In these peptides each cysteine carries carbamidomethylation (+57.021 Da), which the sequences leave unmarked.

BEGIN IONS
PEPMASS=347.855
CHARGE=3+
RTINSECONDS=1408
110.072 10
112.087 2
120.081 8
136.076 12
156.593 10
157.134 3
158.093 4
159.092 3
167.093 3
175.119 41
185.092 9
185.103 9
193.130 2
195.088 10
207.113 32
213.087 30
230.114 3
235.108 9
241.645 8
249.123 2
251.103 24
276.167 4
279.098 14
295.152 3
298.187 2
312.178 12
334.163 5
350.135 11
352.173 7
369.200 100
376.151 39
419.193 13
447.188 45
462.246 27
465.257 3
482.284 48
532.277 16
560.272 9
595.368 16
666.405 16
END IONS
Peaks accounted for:
* 110.07 = immonium H
* 112.09 = immonium R-NH3
* 136.08 = immonium Y
* 156.59 = y_2++
* 158.09 = y_1-NH3
* 167.09 = int. GH-CO
* 175.12 = y_1
* 185.09 = a_2
* 185.10 = y_3++
* 195.09 = int. GH
* 207.11 = int. YA-CO
* 213.09 = b_2
* 235.11 = int. YA
* 241.65 = y_4++
* 251.10 = int. DY-CO
* 279.10 = int. DY
* 295.15 = y_2-NH3
* 298.19 = y_5++
* 312.18 = y_2
* 350.14 = int. DYA
* 352.17 = y_3-NH3
* 369.20 = y_3
* 376.15 = b_3
* 419.19 = a_4
* 447.19 = b_4
* 465.26 = y_4-NH3
* 482.28 = y_4
* 532.28 = a_5
* 560.27 = b_5
* 595.37 = y_5
* 666.41 = y_6
Best hit: PDYALLGHR
Estimated probability: 99%
PTMs: none | Calculated mass: 1040.5403 Da | Intensity explained: 91% | Bond coverage: 7 of 8 | From protein: N-acetylmuramoyl-L-alanine amidase (PGLYRP2, Q96PD5) | Position in protein: 515-523

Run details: The material is from Homo sapiens. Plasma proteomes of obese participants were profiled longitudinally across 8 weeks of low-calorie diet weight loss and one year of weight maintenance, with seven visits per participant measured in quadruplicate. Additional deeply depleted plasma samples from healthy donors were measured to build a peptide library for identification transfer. Sample details: material: blood plasma. The peptides come from proteins digested with trypsin. How were the ions fragmented? By HCD.